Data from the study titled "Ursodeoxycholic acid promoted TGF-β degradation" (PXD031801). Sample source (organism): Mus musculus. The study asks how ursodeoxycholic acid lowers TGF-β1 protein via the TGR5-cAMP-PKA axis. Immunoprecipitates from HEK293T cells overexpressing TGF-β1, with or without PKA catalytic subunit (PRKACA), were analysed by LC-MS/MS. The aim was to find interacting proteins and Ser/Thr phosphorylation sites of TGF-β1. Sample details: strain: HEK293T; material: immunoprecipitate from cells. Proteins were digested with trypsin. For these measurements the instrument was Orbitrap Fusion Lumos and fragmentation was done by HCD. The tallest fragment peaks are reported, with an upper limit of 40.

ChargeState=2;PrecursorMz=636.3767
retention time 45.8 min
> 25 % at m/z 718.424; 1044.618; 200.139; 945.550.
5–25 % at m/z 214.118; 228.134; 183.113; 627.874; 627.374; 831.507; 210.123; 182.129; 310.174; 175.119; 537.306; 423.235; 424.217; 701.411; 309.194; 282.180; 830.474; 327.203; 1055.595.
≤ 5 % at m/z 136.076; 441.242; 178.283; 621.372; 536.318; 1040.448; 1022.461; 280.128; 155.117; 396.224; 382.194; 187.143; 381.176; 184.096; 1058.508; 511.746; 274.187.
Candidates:
1. QVVNIPSFIVR [0.99]
Modifications: none
Formula: C59H98N16O15
Theoretical neutral mass: 1270.7398 Da
Error: -0.7 ppm
Share of listed intensity explained: 79%
Bonds covered: 7 of 10
Protein's organism: Mus musculus
Interpreted peaks: 175.119 y1 | 274.187 y2 | 621.372 y5 | 718.424 y6 | 831.507 y7 | 945.550 y8 | 1044.618 y9 | 228.134 b2 | 327.203 b3 | 441.242 b4 | 210.123 b2-H2O | 309.194 b3-H2O | 310.174 b3-NH3 | 423.235 b4-H2O | 424.217 b4-NH3 | 536.318 b5-H2O | 537.306 b5-NH3 | 200.139 a2 | 627.374 prec-H2O^2 | 214.118 internal-VN | 627.874 prec-H2O^2 isotope